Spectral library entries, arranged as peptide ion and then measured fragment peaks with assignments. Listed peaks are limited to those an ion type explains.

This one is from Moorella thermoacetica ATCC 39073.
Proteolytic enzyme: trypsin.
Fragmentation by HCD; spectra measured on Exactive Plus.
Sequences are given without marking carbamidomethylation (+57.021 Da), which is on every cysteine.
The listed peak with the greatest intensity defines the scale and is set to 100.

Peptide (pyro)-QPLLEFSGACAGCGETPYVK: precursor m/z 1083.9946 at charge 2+
199.180 21 int. LL-28
209.091 3 b2
227.175 17 int. LL
228.170 3 y2-18
233.128 6 int. PY-28
243.134 24 int. LE
246.181 18 y2
261.123 15 int. PY
294.181 36 a3
322.175 13 b3
356.218 23 int. LLE
360.191 11 int. PYV
362.170 3 int. TPY
390.201 9 int. LEF
407.265 81 a4
409.241 6 y3
435.259 65 b4
503.286 4 int. LLEF
506.297 100 y4
536.309 4 a5
564.302 77 b5
589.335 6 y5-18
607.344 31 y5
683.374 3 a6
693.357 4 b6-18
711.370 22 b6
736.382 3 y6
780.395 4 b7-18
793.407 20 y7
798.399 6 b7
837.416 9 b8-18
908.447 4 b9-18
926.462 8 b9
953.436 8 y8
1010.459 35 y9
1081.498 24 y10
1224.503 4 y11-17
1241.527 32 y11
1312.555 11 y12
1351.580 3 y13-18
1369.586 35 y13
1438.610 4 y14-18
1456.617 43 y14
1585.668 4 y15-18
1603.687 32 y15
1732.723 8 y16
Est. probability: 0.99

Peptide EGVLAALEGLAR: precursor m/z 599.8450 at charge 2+
84.045 11 E-18 immonium
86.097 100 L/I immonium
102.055 9 a1
112.087 2 R-17 immonium
143.117 4 int. GL-28
157.134 6 int. LA-28
158.092 3 y1-17
169.060 4 b2-18
171.113 3 int. GL
175.118 18 y1
185.128 7 int. LA
187.071 19 b2
215.138 10 int. LE-28
242.149 2 int. GLA
243.132 6 int. LE
246.156 2 y2
258.144 4 a3
268.128 5 b3-18
286.139 18 b3
371.229 2 a4
381.212 8 b4-18
399.223 5 b4
416.260 15 y4
452.249 5 b5-18
545.304 13 y5
658.387 17 y6
729.422 38 y7
800.459 38 y8
913.545 22 y9
Est. probability: 0.99

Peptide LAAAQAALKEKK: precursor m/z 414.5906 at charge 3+
86.097 100 L/I immonium
101.071 13 Q immonium
102.055 3 E immonium
115.087 12 int. AA-28
129.102 44 y1-18
130.086 10 y1-17
143.081 13 int. AA
147.113 17 y1
157.133 34 a2
185.128 18 b2
200.103 9 int. AQ
214.117 3 int. AAA
242.185 3 int. LK
271.139 8 int. AAQ
275.207 8 y2
342.176 4 int. AAAQ
386.240 4 y3-18
404.251 4 y3
449.282 5 y8-18^2+
449.771 7 y8-17^2+
458.285 4 y8^2+
493.804 11 y9^2+
529.321 16 y10^2+
532.342 3 y4
564.841 11 y11^2+
645.431 5 y5
716.472 7 y6
787.502 15 y7
898.530 2 y8-17
986.591 2 y9
Est. probability: 0.99